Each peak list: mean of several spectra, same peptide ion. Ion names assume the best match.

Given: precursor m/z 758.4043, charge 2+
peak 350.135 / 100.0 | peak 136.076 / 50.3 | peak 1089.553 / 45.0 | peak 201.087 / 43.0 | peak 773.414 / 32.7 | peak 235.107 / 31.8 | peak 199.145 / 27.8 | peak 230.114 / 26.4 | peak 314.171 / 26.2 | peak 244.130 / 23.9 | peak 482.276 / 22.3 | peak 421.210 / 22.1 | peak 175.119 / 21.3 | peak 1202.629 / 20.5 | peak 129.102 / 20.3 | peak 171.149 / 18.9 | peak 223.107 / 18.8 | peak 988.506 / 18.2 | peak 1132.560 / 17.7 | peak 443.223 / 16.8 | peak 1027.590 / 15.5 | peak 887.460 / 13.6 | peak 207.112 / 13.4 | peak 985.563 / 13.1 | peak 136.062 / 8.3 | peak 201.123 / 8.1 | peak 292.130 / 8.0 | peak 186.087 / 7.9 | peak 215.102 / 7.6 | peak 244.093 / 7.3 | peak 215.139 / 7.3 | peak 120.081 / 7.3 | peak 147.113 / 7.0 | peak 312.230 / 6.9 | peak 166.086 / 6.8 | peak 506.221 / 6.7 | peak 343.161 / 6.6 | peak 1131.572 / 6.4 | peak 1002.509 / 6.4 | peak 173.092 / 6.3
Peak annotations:
y10 1089.55
b2 201.09
y7 773.41
b3 314.17
y1 175.12
y11 1202.63
y9 988.51
y8 887.46
a2 173.09
What it could be:
  EAIITTNPEVSSVR, probability 99%
Chemical formula: C64H110N18O24
Bonds covered: 7 of 13
Protein match: Septum site-determining protein MinD (minD, P0AEZ3)
Location: 138-151
Species: Escherichia coli
Order taken from the database: E1-A2, P8-V13

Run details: The sample was obtained from Escherichia coli. How were the ions fragmented? By HCD.